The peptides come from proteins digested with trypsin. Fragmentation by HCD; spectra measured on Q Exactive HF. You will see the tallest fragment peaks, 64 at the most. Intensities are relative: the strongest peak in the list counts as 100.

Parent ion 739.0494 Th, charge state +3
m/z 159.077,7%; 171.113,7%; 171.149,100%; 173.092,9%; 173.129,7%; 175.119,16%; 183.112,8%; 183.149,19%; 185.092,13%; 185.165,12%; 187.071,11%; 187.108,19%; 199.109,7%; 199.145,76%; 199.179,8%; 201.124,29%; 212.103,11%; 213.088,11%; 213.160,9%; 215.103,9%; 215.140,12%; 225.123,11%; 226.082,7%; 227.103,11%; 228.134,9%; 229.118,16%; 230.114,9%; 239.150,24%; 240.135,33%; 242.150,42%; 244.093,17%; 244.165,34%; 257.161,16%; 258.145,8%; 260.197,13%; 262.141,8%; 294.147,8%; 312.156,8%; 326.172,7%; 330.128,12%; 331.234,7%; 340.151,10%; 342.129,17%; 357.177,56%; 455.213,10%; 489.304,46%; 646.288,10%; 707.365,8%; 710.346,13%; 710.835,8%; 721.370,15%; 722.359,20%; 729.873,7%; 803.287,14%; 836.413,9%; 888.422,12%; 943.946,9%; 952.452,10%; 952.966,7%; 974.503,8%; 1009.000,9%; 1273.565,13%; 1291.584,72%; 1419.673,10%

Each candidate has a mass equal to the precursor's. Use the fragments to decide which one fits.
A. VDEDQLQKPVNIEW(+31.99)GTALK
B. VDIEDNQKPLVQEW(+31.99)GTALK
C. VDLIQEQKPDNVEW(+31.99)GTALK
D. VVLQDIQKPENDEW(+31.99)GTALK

D, VVLQDIQKPENDEW(+31.99)GTALK.

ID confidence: fairly high
Fragment annotation:
y2 +LK 260.197
y3 +A 331.234
y5 +GT 489.304
y6 +W(+31.99) 707.365
y7 +E 836.413
y11 1291.584
y11^2 646.288
y12 +K 1419.673
y12^2 710.346
y15^2 +DIQ 888.422
y16^2 +Q 952.452
y17^2 +L 1009.000
b2 +VV 199.145
y11-H2O 1273.565
y16-NH3^2 943.946
a2 171.149
int(GTA-H2O) 212.103
int(GTA) 230.114
int(LQD) 357.177
int(PENDEW(+31.99)) 803.287